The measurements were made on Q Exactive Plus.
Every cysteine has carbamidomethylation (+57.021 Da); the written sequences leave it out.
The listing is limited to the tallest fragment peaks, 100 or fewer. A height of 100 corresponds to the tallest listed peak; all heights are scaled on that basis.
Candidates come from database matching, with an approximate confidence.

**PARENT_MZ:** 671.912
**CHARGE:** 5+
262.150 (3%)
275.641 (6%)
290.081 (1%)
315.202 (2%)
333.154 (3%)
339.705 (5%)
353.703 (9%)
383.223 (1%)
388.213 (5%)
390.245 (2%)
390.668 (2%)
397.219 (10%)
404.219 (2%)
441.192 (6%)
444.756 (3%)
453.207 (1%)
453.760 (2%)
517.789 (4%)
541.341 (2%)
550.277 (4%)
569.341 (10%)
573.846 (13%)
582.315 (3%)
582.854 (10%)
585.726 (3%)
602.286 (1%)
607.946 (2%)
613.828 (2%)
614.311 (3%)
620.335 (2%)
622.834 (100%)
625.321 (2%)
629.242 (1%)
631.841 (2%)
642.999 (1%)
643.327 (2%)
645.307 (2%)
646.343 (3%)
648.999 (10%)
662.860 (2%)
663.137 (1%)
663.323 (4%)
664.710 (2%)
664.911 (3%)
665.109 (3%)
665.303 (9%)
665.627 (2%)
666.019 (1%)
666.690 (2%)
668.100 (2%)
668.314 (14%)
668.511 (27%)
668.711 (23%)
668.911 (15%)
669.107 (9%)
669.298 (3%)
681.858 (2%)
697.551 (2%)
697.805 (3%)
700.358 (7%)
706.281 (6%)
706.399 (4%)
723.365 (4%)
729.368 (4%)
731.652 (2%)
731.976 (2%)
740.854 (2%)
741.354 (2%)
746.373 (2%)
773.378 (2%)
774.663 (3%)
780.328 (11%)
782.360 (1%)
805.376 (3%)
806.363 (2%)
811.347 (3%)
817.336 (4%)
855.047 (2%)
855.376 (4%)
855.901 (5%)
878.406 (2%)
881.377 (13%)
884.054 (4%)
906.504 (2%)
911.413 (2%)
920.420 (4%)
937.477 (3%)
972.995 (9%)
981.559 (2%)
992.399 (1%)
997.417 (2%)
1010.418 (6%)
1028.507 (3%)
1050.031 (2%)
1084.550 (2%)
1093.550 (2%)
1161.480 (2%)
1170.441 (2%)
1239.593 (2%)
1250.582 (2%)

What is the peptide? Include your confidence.
LREAVHSLQEQAPREEAPGSCETDDCKSR
Match confidence: 99%

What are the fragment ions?
p-NH3^5+ = 668.511; p-NH3^5+ M+1 = 668.711; p-NH3^5+ M+2 = 668.911; p-H2O^5+ = 668.314; y7 = 881.377; y6 = 780.328; b17^3+ = 648.999; b5 = 569.341; b7^2+ = 397.219; b17^2+ = 972.995; b6^2+ = 353.703; p-NH3^5+ M+3 = 669.107; y5 = 665.303; b19^3+ = 700.358; y4^2+ = 275.641; y7^2+ = 441.192; y8 = 1010.418; y12^2+ = 706.281; b7-H2O^2+ = 388.213; b20^3+ = 729.368; y4 = 550.277; y22^3+ M+1 = 855.376; b6 = 706.399; b9^2+ = 517.789; y23^3+ = 884.054; y5^2+ = 333.154; b8-H2O^2+ = 444.756; y20^3+ = 774.663; b10^2+ = 582.315; b11^2+ = 646.343; y2 = 262.150; y9^2+ = 585.726; b16^2+ = 937.477; b12^2+ = 681.858; b8^2+ = 453.760; b19^2+ = 1050.031; y17^2+ = 997.417; b16^3+ = 625.321; y22^3+ = 855.047; y19^3+ = 731.652; y6^2+ = 390.668; b20-H2O^2+ = 1084.550; a5 = 541.341; y3 = 390.245; b20^2+ = 1093.550; y19^3+ M+1 = 731.976; y9 = 1170.441; y20^2+ = 1161.480; y8-H2O = 992.399; y10^2+ = 629.242; int. CE = 290.081

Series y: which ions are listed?
y2, y3, y4, y5, y6, y7, y8, y9, y10, y12, y17, y19, y20, y22 and y23.

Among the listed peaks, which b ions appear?
b5, b6, b7, b8, b9, b10, b11, b12, b16, b17, b19 and b20.

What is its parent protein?
NEDD4-binding protein 3 (N4bp3, Q8C7U1), residues 415 to 443.

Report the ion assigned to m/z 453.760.
m/z 453.760 is labelled b8^2+, which refers to the first 8 residues (LREAVHSL), charge 2+.